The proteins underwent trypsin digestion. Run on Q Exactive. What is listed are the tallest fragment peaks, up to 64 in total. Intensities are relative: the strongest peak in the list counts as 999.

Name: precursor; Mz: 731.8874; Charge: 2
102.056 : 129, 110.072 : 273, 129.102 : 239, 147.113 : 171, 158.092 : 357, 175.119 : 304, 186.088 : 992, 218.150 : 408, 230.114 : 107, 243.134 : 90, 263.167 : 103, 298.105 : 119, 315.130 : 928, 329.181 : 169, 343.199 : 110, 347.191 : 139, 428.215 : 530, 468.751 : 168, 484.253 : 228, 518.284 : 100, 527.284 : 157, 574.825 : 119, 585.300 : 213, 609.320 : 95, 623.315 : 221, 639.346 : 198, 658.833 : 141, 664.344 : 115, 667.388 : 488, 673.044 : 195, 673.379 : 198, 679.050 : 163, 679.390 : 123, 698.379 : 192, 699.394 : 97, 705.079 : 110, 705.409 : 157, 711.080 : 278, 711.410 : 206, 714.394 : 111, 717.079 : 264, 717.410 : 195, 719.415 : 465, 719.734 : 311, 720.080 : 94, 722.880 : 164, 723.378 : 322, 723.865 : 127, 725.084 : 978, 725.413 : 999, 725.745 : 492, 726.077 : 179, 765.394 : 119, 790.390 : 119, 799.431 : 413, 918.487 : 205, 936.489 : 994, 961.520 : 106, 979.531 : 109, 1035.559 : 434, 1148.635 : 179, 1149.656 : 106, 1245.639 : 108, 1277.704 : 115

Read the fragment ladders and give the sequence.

The neutral mass of the precursor (m/z 731.8874, 2+) is 1461.760 Da.

y ladder, read from the C-terminal end, beginning with water plus a proton (19.018):
y1 147.113: +128.095 = K
y2 218.150: +71.037 = A
y3 347.191: +129.041 = E
y4 484.253: +137.062 = H
y5 585.300: +101.047 = T
y6 698.379: +113.079 = L/I
y7 799.431: +101.052 = T
y8 936.489: +137.058 = H
y9 1035.559: +99.070 = V
y10 1148.635: +113.076 = L/I
Delta mass, final y ion to intact peptide (MH+): 314.13 = a gap that could be Q + W

Series: b; read from: N-terminus; start: a proton (1.007):
b2 186.088: +185.081 = a gap that could be A + N, or G + Q
b3 315.130: +129.042 = E
b4 428.215: +113.085 = L/I
b5 527.284: +99.069 = V
b6 664.344: +137.060 = H
b7 765.394: +101.050 = T
b9 979.531: +214.137 = a gap that could be L/I + T

Reading, N- to C-terminus: [gap 185.081]ELVHTLTHEAK (unresolved stretches are given as masses). Each L may be isoleucine.

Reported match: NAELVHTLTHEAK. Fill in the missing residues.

NA weighs 185.080, for the gap of 185.081.
Its calculated mass is 1461.758 Da, and the precursor gives 1461.760.

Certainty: 99%
Interpreted peaks: 102.056 (imm. E); 110.072 (imm. H); 129.102 (y1-H2O+); 147.113 (y1+); 158.092 (a2+); 186.088 (b2+); 218.150 (y2+); 243.134 (internal EL); 298.105 (b3-NH3+); 315.130 (b3+); 329.181 (y3-H2O+); 347.191 (y3+); 428.215 (b4+); 468.751 (y8++); 484.253 (y4+); 518.284 (y9++); 527.284 (b5+); 574.825 (y10++); 585.300 (y5+); 623.315 (b11++); 639.346 (y11++); 658.833 (b12++); 664.344 (b6+); 698.379 (y6+); 722.880 (precursor-H2O++); 723.378 (precursor-NH3++); 765.394 (b7+); 799.431 (y7+); 918.487 (y8-H2O+); 936.489 (y8+); 961.520 (b9-H2O+); 979.531 (b9+); 1035.559 (y9+); 1148.635 (y10+)